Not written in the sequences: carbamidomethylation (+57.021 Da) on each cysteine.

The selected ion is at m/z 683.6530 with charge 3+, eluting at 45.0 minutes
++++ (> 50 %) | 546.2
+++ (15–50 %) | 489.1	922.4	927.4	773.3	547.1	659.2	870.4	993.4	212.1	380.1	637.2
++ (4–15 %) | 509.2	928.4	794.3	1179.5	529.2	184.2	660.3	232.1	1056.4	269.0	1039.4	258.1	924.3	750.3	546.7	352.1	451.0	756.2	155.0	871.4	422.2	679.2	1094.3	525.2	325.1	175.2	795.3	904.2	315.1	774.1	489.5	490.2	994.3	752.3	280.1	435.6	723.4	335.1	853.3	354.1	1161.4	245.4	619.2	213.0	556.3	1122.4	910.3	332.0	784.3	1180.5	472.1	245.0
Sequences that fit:
1. APGPGAEGLDGAEGPNLGPCGR, probability 99%
Modified residues: only the fixed ones
Calculated mass: 2047.9382 Da
Backbone bonds with an ion: 13 of 21
Precursor neutral mass: 2047.937 Da
Fragment ions:
mz,ion
175.2,y1+ +R
232.1,y2+ +G
489.1,y4+ +PC
245.0,y4++
546.2,y5+ +G
659.2,y6+ +L
773.3,y7+ +N
870.4,y8+ +P
435.6,y8++
927.4,y9+ +G
1056.4,y10+ +E
380.1,b5+
637.2,b8+ +AEG
750.3,b9+ +L
922.4,b11+ +DG
993.4,b12+ +A
1122.4,b13+ +E
1179.5,b14+ +G
752.3,b17++ +PNL
472.1,y4-NH3+
756.2,y7-NH3+
853.3,y8-NH3+
910.3,y9-NH3+
1039.4,y10-NH3+
619.2,b8-H2O+
529.2,y5-NH3+ or y10++
660.3,y6+ M+1
774.1,y7+ M+1
871.4,y8+ M+1
928.4,y9+ M+1
994.3,b12+ M+1
1180.5,b14+ M+1

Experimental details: Proteolysis was carried out with trypsin. Precursors were fragmented using HCD. Expect fragment mass errors of up to 0.5 m/z.